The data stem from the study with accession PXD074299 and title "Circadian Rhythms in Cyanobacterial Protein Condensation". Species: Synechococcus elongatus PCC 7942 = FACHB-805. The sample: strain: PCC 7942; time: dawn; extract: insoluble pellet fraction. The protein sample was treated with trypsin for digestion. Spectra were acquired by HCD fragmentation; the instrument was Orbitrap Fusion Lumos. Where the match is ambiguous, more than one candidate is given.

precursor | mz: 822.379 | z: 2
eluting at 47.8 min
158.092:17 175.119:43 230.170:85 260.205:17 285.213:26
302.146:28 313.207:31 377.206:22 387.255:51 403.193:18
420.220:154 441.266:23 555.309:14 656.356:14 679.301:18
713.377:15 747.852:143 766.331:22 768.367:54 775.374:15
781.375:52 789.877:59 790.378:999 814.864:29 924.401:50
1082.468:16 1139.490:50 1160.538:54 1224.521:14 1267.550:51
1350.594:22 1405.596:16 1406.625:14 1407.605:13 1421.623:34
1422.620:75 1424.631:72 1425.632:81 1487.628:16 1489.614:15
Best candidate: [TMT6plex]-M[Oxidation]QGGTGTSSGDTSGR (99%)
PTMs: a TMT 6/10/11-plex tag on the N-terminus and oxidation on M1; Calculated mass: 1642.7420 Da; Backbone bonds with an ion: 8 of 14; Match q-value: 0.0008; Residues the ladder does not order: G4-T5, G6-T7, S9-D11, T12-G14
Annotation:
ion	m/z
precursor-CH4SO 2+	790.38
y4	420.22
whole tag	230.17
b11-CH4SO	1160.54
y14	1267.55
y13	1139.49
y10	924.40
y1	175.12
y3-NH3	302.15
b2-CH4SO	441.27
y8	766.33
b1	377.21
y4-NH3	403.19
y7	679.30
y1-NH3	158.09
y12	1082.47
b6-CH4SO	713.38
b4-CH4SO	555.31
b5-CH4SO	656.36